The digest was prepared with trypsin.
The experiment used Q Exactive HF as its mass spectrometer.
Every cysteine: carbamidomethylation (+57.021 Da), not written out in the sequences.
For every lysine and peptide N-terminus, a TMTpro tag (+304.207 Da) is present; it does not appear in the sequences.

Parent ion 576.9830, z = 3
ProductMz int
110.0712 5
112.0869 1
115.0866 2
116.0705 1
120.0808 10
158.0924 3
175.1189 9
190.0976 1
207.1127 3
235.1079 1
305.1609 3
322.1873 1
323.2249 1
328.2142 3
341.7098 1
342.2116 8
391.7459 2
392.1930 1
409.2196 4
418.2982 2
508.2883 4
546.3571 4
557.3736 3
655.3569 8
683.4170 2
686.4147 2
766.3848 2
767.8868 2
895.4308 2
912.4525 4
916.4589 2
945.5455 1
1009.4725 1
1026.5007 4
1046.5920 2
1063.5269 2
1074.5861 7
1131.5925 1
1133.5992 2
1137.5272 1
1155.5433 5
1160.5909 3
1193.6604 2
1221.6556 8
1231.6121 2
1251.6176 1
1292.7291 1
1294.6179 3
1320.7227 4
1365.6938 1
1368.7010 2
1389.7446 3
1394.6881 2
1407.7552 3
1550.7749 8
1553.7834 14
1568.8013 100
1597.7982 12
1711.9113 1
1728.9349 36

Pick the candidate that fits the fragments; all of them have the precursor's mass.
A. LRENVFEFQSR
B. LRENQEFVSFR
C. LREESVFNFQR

Selected: B, LRENQEFVSFR. Per candidate, the matched b and y ions number 5 for A, 14 for B and 4 for C.

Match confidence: 0.99
Marked peaks: 112.09 = immonium R-17 | 120.08 = immonium F | 158.09 = y1-17 | 175.12 = y1 | 305.16 = y2-17 | 322.19 = y2 | 392.19 = y3-17 | 409.22 = y3 | 418.30 = b1 | 508.29 = y4 | 557.37 = b2-17 | 655.36 = y5 | 686.41 = b3-17 | 766.38 = y6-18 | 895.43 = y7-17 | 912.45 = y7 | 945.55 = b5 | 1009.47 = y8-17 | 1026.50 = y8 | 1046.59 = a6 | 1074.59 = b6 | 1137.53 = y9-18 | 1155.54 = y9 | 1193.66 = a7 | 1221.66 = b7 | 1292.73 = a8 | 1294.62 = y10-17 | 1320.72 = b8 | 1389.74 = b9-18 | 1407.76 = b9 | 1728.93 = precursor